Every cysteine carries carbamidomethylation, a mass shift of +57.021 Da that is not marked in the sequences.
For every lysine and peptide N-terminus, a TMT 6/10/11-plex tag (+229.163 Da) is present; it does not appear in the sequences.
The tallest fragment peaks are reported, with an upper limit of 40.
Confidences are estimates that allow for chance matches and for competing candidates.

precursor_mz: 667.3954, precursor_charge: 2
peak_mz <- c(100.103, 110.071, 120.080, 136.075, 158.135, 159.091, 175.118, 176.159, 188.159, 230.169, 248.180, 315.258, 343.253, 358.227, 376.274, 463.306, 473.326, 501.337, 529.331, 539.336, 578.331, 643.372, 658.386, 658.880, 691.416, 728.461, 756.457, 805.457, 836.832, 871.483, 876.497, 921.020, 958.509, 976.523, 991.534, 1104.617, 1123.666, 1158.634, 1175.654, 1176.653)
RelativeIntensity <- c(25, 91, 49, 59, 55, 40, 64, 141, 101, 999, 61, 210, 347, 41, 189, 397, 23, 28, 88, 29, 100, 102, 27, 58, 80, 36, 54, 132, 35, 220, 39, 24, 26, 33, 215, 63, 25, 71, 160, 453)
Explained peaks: y1 +K = 376.274, y2 +S = 463.306, y3 +D = 578.331, y4 +L = 691.416, y5 +N = 805.457, y6 +W = 991.534, b1 +L = 343.253, b2 +W = 529.331, b3 +N = 643.372, b4 +L = 756.457, b5 +D = 871.483, b6 +S = 958.509, a1 = 315.258, a2 = 501.337, a4 = 728.461, parent-H2O^2+ = 658.386, parent-NH3^2+ = 658.880, immonium W = 159.091, intact tag = 230.169
Candidate: LWNLDSK
Estimated confidence: firm, 99%
Modifications: only the fixed ones; Formula: C56[13C]8H102N12[15N]2O16; Calculated mass: 1332.7807 Da; Precursor mass error: -3.4 ppm; Share of listed intensity explained: 67%; Cleavages seen: 6 of 6; Protein match: Striatin N-terminal domain-containing protein (NEMVEDRAFT_v1g83462, A7RJ76); Species: Nematostella vectensis; Residues whose order the peaks leave open: none

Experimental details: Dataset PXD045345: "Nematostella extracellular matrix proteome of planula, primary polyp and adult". This sample is of Nematostella vectensis origin. Experimental condition: material: decellularized mesoglea (extracellular matrix). The protease used was trypsin. MS/MS acquired on Q Exactive.